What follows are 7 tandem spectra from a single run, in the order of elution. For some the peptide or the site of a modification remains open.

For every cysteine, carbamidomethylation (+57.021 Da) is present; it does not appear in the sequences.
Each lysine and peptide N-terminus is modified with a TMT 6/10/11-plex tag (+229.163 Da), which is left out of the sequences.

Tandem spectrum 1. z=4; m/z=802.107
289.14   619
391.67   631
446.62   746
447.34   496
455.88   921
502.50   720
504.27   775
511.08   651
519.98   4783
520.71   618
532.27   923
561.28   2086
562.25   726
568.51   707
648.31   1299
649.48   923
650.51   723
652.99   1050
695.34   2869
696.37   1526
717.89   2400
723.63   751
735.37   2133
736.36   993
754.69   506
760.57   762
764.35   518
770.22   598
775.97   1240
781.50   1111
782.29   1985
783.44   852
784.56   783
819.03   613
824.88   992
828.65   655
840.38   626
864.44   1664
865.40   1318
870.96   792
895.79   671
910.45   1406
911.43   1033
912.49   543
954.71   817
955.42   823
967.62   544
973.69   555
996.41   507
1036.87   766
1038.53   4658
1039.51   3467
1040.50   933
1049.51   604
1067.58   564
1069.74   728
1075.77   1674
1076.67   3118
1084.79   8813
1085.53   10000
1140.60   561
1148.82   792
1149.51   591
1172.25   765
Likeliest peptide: QSSYSQQPYNN[Deamidated]QGQQQNMESSGSQGGR
Conf.: 35%
Competing matches: QSSYSQQPYN[Deamidated]NQGQQQNMESSGSQGGR 30%; QSSYSQQPYNNQGQQQN[Deamidated]MESSGSQGGR 5%; QSSYSQQ[Deamidated]PYNNQGQQQNMESSGSQGGR 5%; another sequence or form 25%
Same sequence; the site is what is uncertain.
Fragment annotation, assuming the first: {"y3": 289.14, "y6": 561.28, "y7": 648.31, "y8": 735.37, "y9": 864.44, "y15^2+": 775.97, "y18^2+": 954.71, "y20^2+": 1084.79, "b3": 532.27, "b4": 695.34, "b5": 782.29, "b6": 910.45, "b6^2+": 455.88, "b7": 1038.53, "b7^2+": 519.98, "y6 isotope": 562.25, "b4 isotope": 696.37, "y8 isotope": 736.36, "b5 isotope": 783.44, "b6 isotope": 911.43, "b7 isotope": 1039.51}

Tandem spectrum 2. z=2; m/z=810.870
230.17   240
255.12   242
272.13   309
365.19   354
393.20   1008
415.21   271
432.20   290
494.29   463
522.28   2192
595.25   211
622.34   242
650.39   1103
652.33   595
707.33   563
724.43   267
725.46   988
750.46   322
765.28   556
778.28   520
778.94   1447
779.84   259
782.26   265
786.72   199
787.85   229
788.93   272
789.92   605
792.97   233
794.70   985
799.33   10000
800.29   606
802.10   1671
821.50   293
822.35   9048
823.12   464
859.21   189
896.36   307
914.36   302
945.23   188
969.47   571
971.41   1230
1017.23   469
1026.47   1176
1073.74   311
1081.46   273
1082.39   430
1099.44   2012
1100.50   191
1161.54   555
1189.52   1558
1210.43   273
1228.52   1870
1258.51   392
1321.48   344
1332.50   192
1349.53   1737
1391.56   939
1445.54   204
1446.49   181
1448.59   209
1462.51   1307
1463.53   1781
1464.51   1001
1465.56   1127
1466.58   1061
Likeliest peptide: YQ[Deamidated]QGDFGYCPR
Conf.: 99%
Competing matches: -
Fragment annotation: {"y2": 272.13, "y3": 432.20, "y4": 595.25, "y5": 652.33, "y6": 799.33, "y7": 914.36, "y8": 971.41, "y9": 1099.44, "y10": 1228.52, "b1": 393.20, "b2": 522.28, "b3": 650.39, "b4": 707.33, "b5": 822.35, "b6": 969.47, "b7": 1026.47, "b8": 1189.52, "b9": 1349.53, "y2-NH3": 255.12, "y3-NH3": 415.21, "y6-NH3": 782.26, "y7-H2O": 896.36, "y9-H2O": 1081.46, "y9-NH3": 1082.39, "y10-H2O": 1210.43, "b9-NH3": 1332.50, "a1": 365.19, "a2": 494.29, "a3": 622.34, "a8": 1161.54, "a9": 1321.48, "precursor-H2O^2+": 802.10, "y6 isotope": 800.29, "y9 isotope": 1100.50}

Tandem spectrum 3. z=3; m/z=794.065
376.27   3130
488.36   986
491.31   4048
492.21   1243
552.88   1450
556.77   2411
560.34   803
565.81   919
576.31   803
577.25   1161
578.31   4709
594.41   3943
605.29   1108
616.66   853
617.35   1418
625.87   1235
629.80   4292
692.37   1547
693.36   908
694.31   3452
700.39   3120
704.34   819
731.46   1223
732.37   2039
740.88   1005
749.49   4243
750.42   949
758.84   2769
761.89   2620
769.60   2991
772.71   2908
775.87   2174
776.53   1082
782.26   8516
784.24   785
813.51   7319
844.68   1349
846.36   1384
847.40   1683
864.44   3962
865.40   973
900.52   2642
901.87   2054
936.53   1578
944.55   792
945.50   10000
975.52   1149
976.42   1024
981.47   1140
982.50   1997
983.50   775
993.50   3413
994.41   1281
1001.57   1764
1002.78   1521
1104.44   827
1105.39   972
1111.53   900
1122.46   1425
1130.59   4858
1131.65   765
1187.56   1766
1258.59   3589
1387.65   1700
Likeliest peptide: LEEVLSTEGAEEN[Deamidated]GNSDK
Conf.: 95%
Competing matches: -
Fragment annotation: {"y1": 376.27, "y2": 491.31, "y3": 578.31, "y4": 692.37, "y5": 749.49, "y6": 864.44, "y7": 993.50, "y8": 1122.46, "y10^2+": 625.87, "y12^2+": 740.88, "y13^2+": 784.24, "b4": 700.39, "b5": 813.51, "b6": 900.52, "b7": 1001.57, "b8": 1130.59, "b9": 1187.56, "b9^2+": 594.41, "b10": 1258.59, "b10^2+": 629.80, "b11": 1387.65, "b11^2+": 694.31, "b12^2+": 758.84, "b15^2+": 901.87, "b16^2+": 945.50, "y3-H2O": 560.34, "y6-NH3": 847.40, "b16-H2O^2+": 936.53, "y2 isotope": 492.21, "y4 isotope": 693.36, "y5 isotope": 750.42, "y6 isotope": 865.40, "y7 isotope": 994.41, "b8 isotope": 1131.65}

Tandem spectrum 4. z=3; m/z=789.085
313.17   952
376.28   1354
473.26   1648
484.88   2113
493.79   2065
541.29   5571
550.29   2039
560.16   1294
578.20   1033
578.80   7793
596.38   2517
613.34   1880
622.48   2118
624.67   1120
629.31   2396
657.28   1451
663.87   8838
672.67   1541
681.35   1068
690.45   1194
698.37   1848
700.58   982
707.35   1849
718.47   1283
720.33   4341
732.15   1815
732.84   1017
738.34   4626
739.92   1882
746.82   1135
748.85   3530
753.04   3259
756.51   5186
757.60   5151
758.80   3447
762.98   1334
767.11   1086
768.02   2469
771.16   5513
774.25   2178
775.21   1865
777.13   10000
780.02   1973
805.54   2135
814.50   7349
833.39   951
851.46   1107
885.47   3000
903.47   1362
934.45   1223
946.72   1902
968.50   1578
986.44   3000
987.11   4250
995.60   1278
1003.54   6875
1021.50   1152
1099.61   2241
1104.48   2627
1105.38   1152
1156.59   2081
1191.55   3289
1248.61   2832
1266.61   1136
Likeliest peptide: unidentified

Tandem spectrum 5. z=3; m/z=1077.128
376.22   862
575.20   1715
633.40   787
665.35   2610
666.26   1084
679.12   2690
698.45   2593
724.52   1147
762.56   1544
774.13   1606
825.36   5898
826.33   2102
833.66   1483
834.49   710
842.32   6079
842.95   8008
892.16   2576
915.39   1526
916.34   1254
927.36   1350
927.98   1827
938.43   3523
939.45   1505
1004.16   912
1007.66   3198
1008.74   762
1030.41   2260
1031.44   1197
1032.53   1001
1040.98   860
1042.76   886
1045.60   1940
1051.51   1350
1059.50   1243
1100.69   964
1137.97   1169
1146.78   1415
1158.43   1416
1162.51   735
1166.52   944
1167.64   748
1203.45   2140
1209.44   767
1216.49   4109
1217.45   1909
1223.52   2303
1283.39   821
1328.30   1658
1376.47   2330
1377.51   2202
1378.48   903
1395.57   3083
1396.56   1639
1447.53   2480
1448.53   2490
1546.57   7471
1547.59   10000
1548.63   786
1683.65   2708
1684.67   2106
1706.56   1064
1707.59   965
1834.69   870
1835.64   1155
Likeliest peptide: DDDPNEDWCAVCQN[Deamidated]GGDLLCCEK
Conf.: 95%
Competing matches: -
Fragment annotation: {"y1": 376.22, "y3": 665.35, "y4": 825.36, "y5": 938.43, "y6": 1051.51, "y7": 1166.52, "y8": 1223.52, "y10": 1395.57, "y10^2+": 698.45, "y11^2+": 762.56, "y12": 1683.65, "y12^2+": 842.32, "y13^2+": 892.16, "y14^2+": 927.36, "y15^2+": 1007.66, "y16^2+": 1100.69, "y17^2+": 1158.43, "y20^2+": 1328.30, "b3": 575.20, "b6": 915.39, "b7": 1030.41, "b8": 1216.49, "b9": 1376.47, "b10": 1447.53, "b11": 1546.57, "b11^2+": 774.13, "b12": 1706.56, "b13": 1834.69, "b15^2+": 1004.16, "b18^2+": 1146.78, "b19^2+": 1203.45, "b20^2+": 1283.39, "y3 isotope": 666.26, "y4 isotope": 826.33, "y5 isotope": 939.45, "b7 isotope": 1031.44, "y7 isotope": 1167.64, "b8 isotope": 1217.45, "b9 isotope": 1377.51, "y10 isotope": 1396.56, "b10 isotope": 1448.53, "y12 isotope": 1684.67, "b12 isotope": 1707.59, "b13 isotope": 1835.64}

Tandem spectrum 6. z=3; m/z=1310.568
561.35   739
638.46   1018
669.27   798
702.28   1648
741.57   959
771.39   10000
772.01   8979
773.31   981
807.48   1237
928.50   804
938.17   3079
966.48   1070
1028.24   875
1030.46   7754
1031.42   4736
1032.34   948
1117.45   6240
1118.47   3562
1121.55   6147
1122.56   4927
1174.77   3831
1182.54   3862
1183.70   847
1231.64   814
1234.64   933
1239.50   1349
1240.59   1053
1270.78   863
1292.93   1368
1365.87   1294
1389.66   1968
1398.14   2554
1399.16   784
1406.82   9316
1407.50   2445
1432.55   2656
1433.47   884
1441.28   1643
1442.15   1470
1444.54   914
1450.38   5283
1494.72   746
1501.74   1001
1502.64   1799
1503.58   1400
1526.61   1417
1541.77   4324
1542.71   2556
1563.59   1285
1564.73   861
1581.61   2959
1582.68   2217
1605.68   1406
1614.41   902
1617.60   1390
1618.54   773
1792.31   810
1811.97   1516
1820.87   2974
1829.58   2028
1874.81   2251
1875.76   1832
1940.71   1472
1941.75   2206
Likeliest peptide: NNSPDGNTDSSALDCYNPMTNQWSPCAPM[Oxidation]SVPR as its M+1 isotope
Conf.: 75%
Competing matches: NNSPDGNTDSSALDCYN[Deamidated]PMTNQWSPCAPM[Oxidation]SVPR 5%; another sequence or form 20%
The extra dalton could be deamidation or an isotope peak.
Fragment annotation, assuming the first: {"y6": 702.28, "y7": 773.31, "y9": 1030.46, "y10": 1117.45, "y16": 1874.81, "y16^2+": 938.17, "y21^2+": 1270.78, "b7": 928.50, "b10": 1231.64, "b12": 1389.66, "b13": 1502.64, "b14": 1617.60, "b16": 1940.71, "b17^2+": 1028.24, "b23^2+": 1406.82, "b24^2+": 1450.38, "b27^2+": 1614.41, "b31^2+": 1829.58, "b24-H2O^2+": 1441.28, "y9 isotope": 1031.42, "y10 isotope": 1118.47, "b13 isotope": 1503.58, "b14 isotope": 1618.54, "y16 isotope": 1875.76}

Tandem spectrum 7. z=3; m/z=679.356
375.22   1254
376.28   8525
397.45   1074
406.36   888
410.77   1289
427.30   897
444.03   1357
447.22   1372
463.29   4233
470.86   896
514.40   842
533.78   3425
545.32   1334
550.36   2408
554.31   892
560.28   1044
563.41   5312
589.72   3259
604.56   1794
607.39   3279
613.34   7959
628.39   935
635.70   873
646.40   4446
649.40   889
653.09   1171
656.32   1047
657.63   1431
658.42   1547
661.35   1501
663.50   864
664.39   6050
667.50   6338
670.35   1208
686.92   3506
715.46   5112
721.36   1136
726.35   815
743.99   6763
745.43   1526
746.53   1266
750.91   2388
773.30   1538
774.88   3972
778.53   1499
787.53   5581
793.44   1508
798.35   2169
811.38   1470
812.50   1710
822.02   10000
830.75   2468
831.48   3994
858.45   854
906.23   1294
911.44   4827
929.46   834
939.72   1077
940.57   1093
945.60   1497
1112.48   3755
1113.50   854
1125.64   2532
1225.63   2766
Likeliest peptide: NSQSFFS[Formyl]GLFGGSSK
Conf.: 70%
Competing matches: NSQS[Formyl]FFSGLFGGSSK 10%; NS[Formyl]QSFFSGLFGGSSK 10%; another sequence or form 10%
Same sequence; the site is what is uncertain.
Fragment annotation, assuming the first: {"y1": 376.28, "y2": 463.29, "y3": 550.36, "y4": 607.39, "y5": 664.39, "y6": 811.38, "y6^2+": 406.36, "b4": 646.40, "b5": 793.44, "b6": 940.57, "b8": 1112.48, "b9": 1225.63, "b9^2+": 613.34, "b10^2+": 686.92, "b11^2+": 715.46, "b12^2+": 743.99, "b13^2+": 787.53, "b4-H2O": 628.39, "b9-H2O^2+": 604.56, "b13-H2O^2+": 778.53, "b14-H2O^2+": 822.02, "b8 isotope": 1113.50}

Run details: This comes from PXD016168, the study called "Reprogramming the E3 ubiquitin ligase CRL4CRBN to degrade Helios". Sample species: Homo sapiens. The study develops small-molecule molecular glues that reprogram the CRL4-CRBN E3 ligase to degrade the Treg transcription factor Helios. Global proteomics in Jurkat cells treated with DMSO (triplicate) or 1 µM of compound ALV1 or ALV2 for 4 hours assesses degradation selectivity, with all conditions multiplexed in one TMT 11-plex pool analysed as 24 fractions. The sample: run type: fraction series; strain: Jurkat; material: cells; health: T-cell acute lymphoblastic leukemia cell line; time: 4 hours; tmt channels: vehicle (DMSO) x3, ALV1 1 µM, ALV2 1 µM; fraction: 4. The proteins underwent trypsin digestion. Fragmentation: CID; instrument: Orbitrap Fusion Lumos. Fragments were measured at unit resolution, so match them within 0.5 m/z.